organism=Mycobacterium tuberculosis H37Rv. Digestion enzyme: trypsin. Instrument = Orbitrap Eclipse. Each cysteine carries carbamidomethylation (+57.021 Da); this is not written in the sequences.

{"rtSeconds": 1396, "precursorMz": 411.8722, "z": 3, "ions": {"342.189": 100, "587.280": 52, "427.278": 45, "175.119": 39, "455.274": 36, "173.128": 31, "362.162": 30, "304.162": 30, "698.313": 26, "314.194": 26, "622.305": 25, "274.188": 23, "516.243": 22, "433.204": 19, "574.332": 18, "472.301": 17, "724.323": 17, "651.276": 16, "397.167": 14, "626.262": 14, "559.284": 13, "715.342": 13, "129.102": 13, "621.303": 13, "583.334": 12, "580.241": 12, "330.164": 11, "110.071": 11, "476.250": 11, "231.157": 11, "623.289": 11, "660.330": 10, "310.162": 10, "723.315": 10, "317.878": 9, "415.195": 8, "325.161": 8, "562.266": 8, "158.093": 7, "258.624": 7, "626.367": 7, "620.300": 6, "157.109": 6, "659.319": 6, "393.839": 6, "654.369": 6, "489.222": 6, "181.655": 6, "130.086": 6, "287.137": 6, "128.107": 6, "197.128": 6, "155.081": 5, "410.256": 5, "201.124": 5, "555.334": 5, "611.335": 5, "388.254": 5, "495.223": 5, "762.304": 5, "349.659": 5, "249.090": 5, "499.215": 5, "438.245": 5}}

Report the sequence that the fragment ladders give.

The precursor ion at m/z 411.8722 carries charge 3+, so its neutral mass is 1232.595 Da.

The y series is read from the C-terminus and starts from water plus a proton (19.018):
y1 175.119: +156.101 = R
y2 304.162: +129.043 = E
y3 433.204: +129.042 = E
y4 580.241: +147.037 = M(+15.99)
y5 651.276: +71.035 = A
Step from the final y ion to the whole peptide (MH+): 582.33 = an open gap

b series (read from the N-terminus; start 1.007, a proton):
b ion 342.189: +341.182 = an open gap
b ion 455.274: +113.085 = L/I
b ion 583.334: +128.060 = Q
b ion 654.369: +71.035 = A

Partial sequence: <341.182>LQAM(ox)EER. Any L could be I.

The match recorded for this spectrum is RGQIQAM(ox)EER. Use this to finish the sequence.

- RGQ: calculated 341.181, observed 341.182
The whole peptide comes to 1232.593 Da, against 1232.595 measured.

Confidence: high, 99%
Peak identities:
  342.189 b3
  587.280 y5-CH4SO
  427.278 a4
  175.119 y1
  455.274 b4
  304.162 y2
  314.194 a3
  516.243 y4-CH4SO
  433.204 y3
  651.276 y5
  715.342 y6-CH4SO
  583.334 b5
  580.241 y4
  415.195 y3-H2O
  325.161 b3-NH3
  158.093 y1-NH3
  157.109 y1-H2O
  654.369 b6
  287.137 y2-NH3
  555.334 a5
  762.304 y6-NH3
  438.245 b4-NH3